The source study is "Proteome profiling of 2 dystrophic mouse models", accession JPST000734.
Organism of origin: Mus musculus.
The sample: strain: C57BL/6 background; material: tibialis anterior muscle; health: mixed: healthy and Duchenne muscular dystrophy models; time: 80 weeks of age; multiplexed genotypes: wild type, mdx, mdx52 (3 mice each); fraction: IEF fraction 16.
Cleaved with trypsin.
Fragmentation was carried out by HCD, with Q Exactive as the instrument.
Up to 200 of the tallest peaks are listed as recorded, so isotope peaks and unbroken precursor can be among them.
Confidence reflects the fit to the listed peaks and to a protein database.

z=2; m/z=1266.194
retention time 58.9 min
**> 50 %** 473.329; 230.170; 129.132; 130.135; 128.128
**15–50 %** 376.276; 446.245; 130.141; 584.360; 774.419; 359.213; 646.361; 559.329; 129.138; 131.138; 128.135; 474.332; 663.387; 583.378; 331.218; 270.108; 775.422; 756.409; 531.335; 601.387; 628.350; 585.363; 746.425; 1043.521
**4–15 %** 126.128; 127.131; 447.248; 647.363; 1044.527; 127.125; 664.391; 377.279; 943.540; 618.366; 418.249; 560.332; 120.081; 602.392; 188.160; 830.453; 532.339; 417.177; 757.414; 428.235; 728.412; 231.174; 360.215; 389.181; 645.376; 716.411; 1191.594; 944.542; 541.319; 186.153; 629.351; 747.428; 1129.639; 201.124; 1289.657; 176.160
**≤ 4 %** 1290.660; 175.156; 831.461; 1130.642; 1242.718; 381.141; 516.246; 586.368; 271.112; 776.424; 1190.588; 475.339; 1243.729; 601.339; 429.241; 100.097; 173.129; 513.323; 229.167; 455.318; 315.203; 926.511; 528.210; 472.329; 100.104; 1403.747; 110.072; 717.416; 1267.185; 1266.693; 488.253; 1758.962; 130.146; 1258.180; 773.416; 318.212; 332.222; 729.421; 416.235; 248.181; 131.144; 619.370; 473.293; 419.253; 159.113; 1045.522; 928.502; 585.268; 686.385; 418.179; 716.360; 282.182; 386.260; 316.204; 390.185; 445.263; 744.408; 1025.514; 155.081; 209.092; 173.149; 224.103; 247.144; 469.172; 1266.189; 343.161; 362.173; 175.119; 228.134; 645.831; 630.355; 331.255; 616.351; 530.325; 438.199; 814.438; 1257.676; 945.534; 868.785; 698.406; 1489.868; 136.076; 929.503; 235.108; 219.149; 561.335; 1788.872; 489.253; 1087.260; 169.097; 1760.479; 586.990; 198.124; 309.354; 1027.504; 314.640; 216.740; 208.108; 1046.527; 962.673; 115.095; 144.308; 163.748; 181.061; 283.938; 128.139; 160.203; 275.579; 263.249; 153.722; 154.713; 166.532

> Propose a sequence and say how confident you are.
(tmt)-ESLSQPGDFVLSVLNDQPK(tmt) (high)

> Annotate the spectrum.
[(120.081, "immonium F"), (126.128, "reporter"), (127.125, "reporter"), (127.131, "reporter"), (128.128, "reporter"), (128.135, "reporter"), (128.139, "reporter"), (129.132, "reporter"), (129.138, "reporter"), (130.135, "reporter"), (130.141, "reporter"), (130.146, "reporter"), (131.138, "reporter"), (131.144, "reporter"), (155.081, "int PG"), (173.129, "int SL-CO"), (201.124, "int SL"), (219.149, "int FV-CO"), (228.134, "int LN"), (230.170, "whole tag"), (231.174, "whole tag isotope"), (247.144, "int FV"), (270.108, "int PGD"), (271.112, "int PGD isotope"), (331.218, "a1+"), (332.222, "a1+ isotope"), (343.161, "int LND"), (359.213, "b1+"), (360.215, "b1+ isotope"), (362.173, "int DFV"), (376.276, "y1+"), (377.279, "y1+ isotope"), (417.177, "int PGDF"), (418.179, "int PGDF isotope"), (418.249, "a2+"), (419.253, "a2+ isotope"), (428.235, "b2-H2O+"), (429.241, "b2-H2O+ isotope"), (446.245, "b2+"), (447.248, "b2+ isotope"), (455.318, "y2-H2O+"), (473.329, "y2+"), (474.332, "y2+ isotope"), (475.339, "y2+ 2nd isotope"), (516.246, "int PGDFV"), (531.335, "a3+"), (532.339, "a3+ isotope"), (541.319, "b3-H2O+"), (559.329, "b3+"), (560.332, "b3+ isotope"), (561.335, "b3+ 2nd isotope"), (583.378, "y3-H2O+"), (584.360, "y3-NH3+"), (585.363, "y3-NH3+ isotope"), (586.368, "y3-NH3+ 2nd isotope"), (601.387, "y3+"), (602.392, "y3+ isotope"), (618.366, "a4+"), (619.370, "a4+ isotope"), (628.350, "b4-H2O+"), (629.351, "b4-H2O+ isotope"), (630.355, "b4-H2O+ 2nd isotope"), (646.361, "b4+"), (647.363, "b4+ isotope"), (698.406, "y4-H2O+"), (716.411, "y4+"), (717.416, "y4+ isotope"), (746.425, "a5+"), (747.428, "a5+ isotope"), (756.409, "b5-H2O+"), (757.414, "b5-H2O+ isotope"), (774.419, "b5+"), (775.422, "b5+ isotope"), (776.424, "b5+ 2nd isotope"), (830.453, "y5+"), (831.461, "y5+ isotope"), (926.511, "y6-NH3+"), (928.502, "b7+"), (929.503, "b7+ isotope"), (943.540, "y6+"), (944.542, "y6+ isotope"), (1025.514, "b8-H2O+"), (1043.521, "b8+"), (1044.527, "b8+ isotope"), (1045.522, "b8+ 2nd isotope"), (1046.527, "b8+ 3rd isotope"), (1129.639, "y8+"), (1130.642, "y8+ isotope"), (1190.588, "b9+"), (1242.718, "y9+"), (1243.729, "y9+ isotope"), (1257.676, "precursor-NH3++"), (1258.180, "precursor-NH3++ isotope"), (1266.189, "precursor++"), (1266.693, "precursor++ isotope"), (1267.185, "precursor++ 2nd isotope"), (1289.657, "b10+"), (1290.660, "b10+ isotope")]

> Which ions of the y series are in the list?
y1, y2, y3, y4, y5, y6, y8 and y9.